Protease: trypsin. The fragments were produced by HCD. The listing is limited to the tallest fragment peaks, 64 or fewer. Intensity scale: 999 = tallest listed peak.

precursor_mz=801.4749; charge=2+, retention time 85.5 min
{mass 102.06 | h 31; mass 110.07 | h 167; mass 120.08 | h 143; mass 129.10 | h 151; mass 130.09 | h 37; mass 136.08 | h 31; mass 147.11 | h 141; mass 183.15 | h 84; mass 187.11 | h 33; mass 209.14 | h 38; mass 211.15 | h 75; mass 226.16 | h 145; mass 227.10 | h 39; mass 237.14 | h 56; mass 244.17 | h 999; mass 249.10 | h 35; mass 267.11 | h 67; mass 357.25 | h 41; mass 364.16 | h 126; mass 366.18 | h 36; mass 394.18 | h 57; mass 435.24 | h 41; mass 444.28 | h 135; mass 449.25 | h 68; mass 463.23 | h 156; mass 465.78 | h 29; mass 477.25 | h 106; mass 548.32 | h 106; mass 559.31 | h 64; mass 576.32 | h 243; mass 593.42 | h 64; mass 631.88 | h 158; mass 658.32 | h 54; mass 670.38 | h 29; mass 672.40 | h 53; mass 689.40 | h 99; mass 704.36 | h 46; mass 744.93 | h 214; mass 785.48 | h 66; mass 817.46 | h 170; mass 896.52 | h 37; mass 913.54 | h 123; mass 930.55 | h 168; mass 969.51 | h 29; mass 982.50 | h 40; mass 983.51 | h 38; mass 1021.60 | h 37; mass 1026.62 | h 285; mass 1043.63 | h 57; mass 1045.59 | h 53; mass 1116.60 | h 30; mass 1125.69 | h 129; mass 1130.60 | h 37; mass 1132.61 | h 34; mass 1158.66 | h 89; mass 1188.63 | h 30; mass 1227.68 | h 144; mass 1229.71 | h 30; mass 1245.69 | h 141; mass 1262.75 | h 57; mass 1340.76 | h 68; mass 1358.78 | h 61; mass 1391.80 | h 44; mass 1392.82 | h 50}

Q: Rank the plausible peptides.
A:
  IPEHVIQLLDSLPK: 0.99

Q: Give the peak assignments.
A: {"147.11": "y1", "244.17": "y2", "357.25": "y3", "444.28": "y4", "559.31": "y5", "672.40": "y6", "785.48": "y7", "913.54": "y8", "1026.62": "y9", "1125.69": "y10", "1262.75": "y11", "631.88": "y11^2", "1391.80": "y12", "744.93": "y13^2", "211.15": "b2", "477.25": "b4", "576.32": "b5", "689.40": "b6", "817.46": "b7", "930.55": "b8", "465.78": "b8^2", "1043.63": "b9", "1158.66": "b10", "1245.69": "b11", "1358.78": "b12", "129.10": "y1-H2O", "130.09": "y1-NH3", "226.16": "y2-H2O", "896.52": "y8-NH3", "1227.68": "b11-H2O", "1340.76": "b12-H2O", "183.15": "a2", "449.25": "a4", "548.32": "a5", "227.10": "internal PE", "237.14": "internal HV", "249.10": "internal EH-H2O", "267.11": "internal EH", "364.16": "internal PEH", "366.18": "internal EHV", "463.23": "internal PEHV", "102.06": "E immonium", "110.07": "H immonium"}

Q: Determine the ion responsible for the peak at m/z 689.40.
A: It is b6 at m/z 689.40: the first 6 residues (IPEHVI), charge 1+.

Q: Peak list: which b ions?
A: b2, b4, b5, b6, b7, b8, b9, b10, b11 and b12.

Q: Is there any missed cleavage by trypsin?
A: No missed cleavages.